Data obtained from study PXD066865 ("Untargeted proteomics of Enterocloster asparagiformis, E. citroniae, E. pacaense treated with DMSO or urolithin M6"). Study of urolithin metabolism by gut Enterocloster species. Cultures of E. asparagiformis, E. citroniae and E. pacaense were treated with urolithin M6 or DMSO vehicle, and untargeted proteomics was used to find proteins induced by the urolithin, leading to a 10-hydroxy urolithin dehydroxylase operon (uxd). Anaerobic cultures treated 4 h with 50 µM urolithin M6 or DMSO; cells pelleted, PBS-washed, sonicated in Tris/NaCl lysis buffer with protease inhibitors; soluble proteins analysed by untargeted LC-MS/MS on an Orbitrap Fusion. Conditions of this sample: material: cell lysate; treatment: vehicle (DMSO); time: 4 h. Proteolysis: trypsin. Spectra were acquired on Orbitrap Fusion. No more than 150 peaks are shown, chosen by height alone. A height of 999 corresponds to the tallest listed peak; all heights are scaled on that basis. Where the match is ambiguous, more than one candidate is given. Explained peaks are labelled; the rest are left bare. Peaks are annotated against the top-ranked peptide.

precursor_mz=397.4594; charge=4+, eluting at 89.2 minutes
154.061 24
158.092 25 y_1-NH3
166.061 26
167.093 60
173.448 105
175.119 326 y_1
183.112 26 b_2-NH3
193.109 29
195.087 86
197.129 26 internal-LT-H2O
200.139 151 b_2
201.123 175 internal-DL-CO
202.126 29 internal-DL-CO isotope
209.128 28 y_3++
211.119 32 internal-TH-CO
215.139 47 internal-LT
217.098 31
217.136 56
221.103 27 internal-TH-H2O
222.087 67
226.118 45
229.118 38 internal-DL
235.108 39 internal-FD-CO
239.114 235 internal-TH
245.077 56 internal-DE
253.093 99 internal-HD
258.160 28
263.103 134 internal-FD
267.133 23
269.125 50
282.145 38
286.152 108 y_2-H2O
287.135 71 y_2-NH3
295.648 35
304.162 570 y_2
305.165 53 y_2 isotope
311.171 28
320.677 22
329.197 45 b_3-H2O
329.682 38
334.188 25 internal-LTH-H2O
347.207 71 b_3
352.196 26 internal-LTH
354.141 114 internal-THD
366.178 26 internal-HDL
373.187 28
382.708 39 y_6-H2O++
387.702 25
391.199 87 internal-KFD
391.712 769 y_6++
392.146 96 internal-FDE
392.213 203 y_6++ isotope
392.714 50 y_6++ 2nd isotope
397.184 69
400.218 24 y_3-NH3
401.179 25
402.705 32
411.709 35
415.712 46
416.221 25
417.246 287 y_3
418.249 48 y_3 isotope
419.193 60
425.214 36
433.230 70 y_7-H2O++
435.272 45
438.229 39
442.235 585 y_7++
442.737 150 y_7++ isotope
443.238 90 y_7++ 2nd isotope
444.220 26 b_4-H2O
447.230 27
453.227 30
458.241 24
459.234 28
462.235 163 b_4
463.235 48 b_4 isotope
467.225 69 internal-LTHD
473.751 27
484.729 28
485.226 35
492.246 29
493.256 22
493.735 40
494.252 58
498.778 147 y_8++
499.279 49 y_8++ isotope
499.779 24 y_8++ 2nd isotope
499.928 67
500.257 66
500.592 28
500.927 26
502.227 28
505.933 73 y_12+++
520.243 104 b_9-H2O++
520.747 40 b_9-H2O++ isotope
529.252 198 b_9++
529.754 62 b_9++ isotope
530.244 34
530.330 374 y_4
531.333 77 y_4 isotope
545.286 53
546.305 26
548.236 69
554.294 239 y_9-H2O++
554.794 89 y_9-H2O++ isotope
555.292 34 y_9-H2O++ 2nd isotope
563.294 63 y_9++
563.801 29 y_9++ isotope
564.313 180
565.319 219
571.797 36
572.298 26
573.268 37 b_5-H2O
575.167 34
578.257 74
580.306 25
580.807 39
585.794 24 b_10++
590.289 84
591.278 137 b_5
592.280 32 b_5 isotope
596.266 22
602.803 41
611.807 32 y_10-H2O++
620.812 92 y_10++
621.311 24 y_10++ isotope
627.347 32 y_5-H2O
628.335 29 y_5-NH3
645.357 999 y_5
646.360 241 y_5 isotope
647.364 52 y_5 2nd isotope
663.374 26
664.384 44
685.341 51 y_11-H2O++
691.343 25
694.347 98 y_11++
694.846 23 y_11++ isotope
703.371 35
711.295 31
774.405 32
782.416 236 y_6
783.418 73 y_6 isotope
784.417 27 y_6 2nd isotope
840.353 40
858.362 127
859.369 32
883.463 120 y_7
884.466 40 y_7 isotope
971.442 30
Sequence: AKFDELTHDLIER (99%)
PTMs: none; Calculated mass: 1585.8100 Da; Precursor mass error: -1.0 ppm; Cleavages seen: 12 of 12; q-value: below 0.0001; Precursor neutral mass: 1585.808 Da; Stretches of unproven order: none